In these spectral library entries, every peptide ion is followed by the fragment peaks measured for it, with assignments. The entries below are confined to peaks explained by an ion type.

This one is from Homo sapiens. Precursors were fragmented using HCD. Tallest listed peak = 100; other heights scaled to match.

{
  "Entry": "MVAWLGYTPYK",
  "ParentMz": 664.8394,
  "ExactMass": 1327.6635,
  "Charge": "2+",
  "ions": [[129.103, 8, "y1-H2O"], [130.087, 3, "y1-NH3"], [136.076, 7, "Y immonium"], [147.113, 6, "y1"], [159.092, 15, "W immonium"], [203.121, 100, "a2"], [230.129, 7, "int AW-CO"], [231.116, 60, "b2"], [258.124, 20, "int AW"], [261.123, 2, "int PY"], [300.172, 2, "int WL"], [302.154, 40, "b3"], [310.178, 3, "y2"], [371.208, 7, "int AWL"], [407.229, 30, "y3"], [460.238, 14, "a4"], [470.274, 4, "int VAWL"], [488.233, 16, "b4"], [508.277, 13, "y4"], [514.265, 2, "y8 2+"], [514.769, 2, "y8 2+ 13C"], [573.322, 5, "a5"], [601.320, 8, "b5"], [671.336, 6, "y5"], [710.352, 2, "y6-H2O"], [728.362, 64, "y6"], [841.447, 52, "y7"], [1027.526, 25, "y8"], [1098.563, 48, "y9"], [1197.637, 3, "y10"]]
}
ID confidence: 99%

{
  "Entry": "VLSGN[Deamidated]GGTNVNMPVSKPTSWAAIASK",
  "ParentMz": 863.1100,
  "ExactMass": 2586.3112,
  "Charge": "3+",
  "ions": [[129.102, 15, "y1-H2O"], [130.086, 3, "y1-NH3"], [145.060, 4, "int SG"], [147.112, 5, "y1"], [173.057, 3, "int GN[Deamidated]"], [185.164, 100, "a2"], [213.159, 60, "b2"], [214.119, 3, "int NV"], [214.160, 4, "b2 13C"], [216.134, 15, "y2-H2O"], [234.143, 5, "y2"], [300.191, 13, "b3"], [305.180, 17, "y3"], [339.201, 5, "b4-H2O"], [412.252, 7, "int PVSK"], [418.269, 4, "y4"], [489.303, 4, "y5"], [516.274, 4, "y10 2+"], [623.840, 6, "y12 2+"], [721.905, 27, "y14 2+"], [763.383, 7, "y23 3+"], [787.413, 6, "y15 2+"], [844.444, 29, "y16 2+"], [857.094, 11, "parent-H2O 3+"], [893.978, 12, "y17 2+"], [950.994, 24, "y18 2+"], [1013.548, 5, "y10-H2O"], [1030.025, 14, "y20 2+"], [1031.551, 47, "y10"], [1058.547, 18, "y21 2+"], [1116.070, 17, "y22 2+"], [1144.573, 27, "y23 2+"], [1179.069, 7, "y24-H2O 2+"], [1188.085, 75, "y24 2+"], [1442.796, 33, "y14"], [1687.878, 6, "y16"]]
}
ID confidence: 99%

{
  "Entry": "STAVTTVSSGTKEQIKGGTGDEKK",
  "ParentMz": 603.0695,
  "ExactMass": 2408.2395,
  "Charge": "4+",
  "ions": [[129.102, 28, "y1-H2O"], [130.086, 9, "y1-NH3"], [143.118, 23, "int AV-CO"], [147.112, 12, "y1"], [161.092, 46, "a2"], [171.076, 39, "b2-H2O"], [171.112, 14, "int AV"], [173.128, 11, "int VT-CO"], [175.108, 7, "int TT-CO"], [185.092, 7, "int TT-H2O"], [189.087, 49, "b2"], [201.123, 7, "int VT"], [203.103, 11, "int TT"], [242.113, 61, "b3-H2O"], [260.123, 28, "b3"], [272.160, 7, "int TAV"], [275.207, 13, "y2"], [331.198, 12, "a4"], [359.192, 10, "b4"], [373.207, 6, "int TAVT"], [386.238, 6, "y3-H2O"], [404.251, 10, "y3"], [460.243, 6, "b5"], [583.971, 13, "y17 3+"], [598.564, 18, "parent-H2O 4+"], [598.813, 25, "parent-NH3 4+"], [599.065, 26, "parent-NH3 4+ 13C"], [616.995, 18, "y18 3+"], [645.338, 6, "y12 2+"], [650.675, 29, "y19 3+"], [684.358, 100, "y20 3+"], [717.381, 47, "y21 3+"], [734.367, 6, "y7"], [741.058, 67, "y22 3+"], [788.418, 11, "y15 2+"], [791.389, 25, "y8"], [831.936, 19, "y16 2+"], [875.452, 76, "y17 2+"], [919.484, 8, "y9"], [924.986, 31, "y18 2+"], [975.508, 23, "y19 2+"], [1026.041, 20, "y20 2+"]]
}
ID confidence: 99%

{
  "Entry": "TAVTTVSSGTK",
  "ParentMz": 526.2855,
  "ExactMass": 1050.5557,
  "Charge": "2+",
  "ions": [[129.102, 2, "y1-H2O"], [143.118, 6, "int AV-CO"], [145.097, 51, "a2"], [147.113, 1, "y1"], [171.113, 3, "int AV"], [173.092, 83, "b2"], [173.128, 7, "int VT-CO"], [183.113, 1, "int VT-H2O"], [201.123, 10, "int VT"], [248.161, 1, "y2"], [272.160, 18, "b3"], [305.179, 2, "y3"], [331.178, 2, "y7-H2O 2+"], [355.195, 3, "b4-H2O"], [373.205, 6, "b4"], [392.214, 3, "y4"], [431.236, 2, "y9-H2O 2+"], [479.245, 21, "y5"], [578.314, 20, "y6"], [679.362, 40, "y7"], [762.402, 3, "y8-H2O"], [780.408, 100, "y8"], [879.477, 64, "y9"]]
}
ID confidence: 99%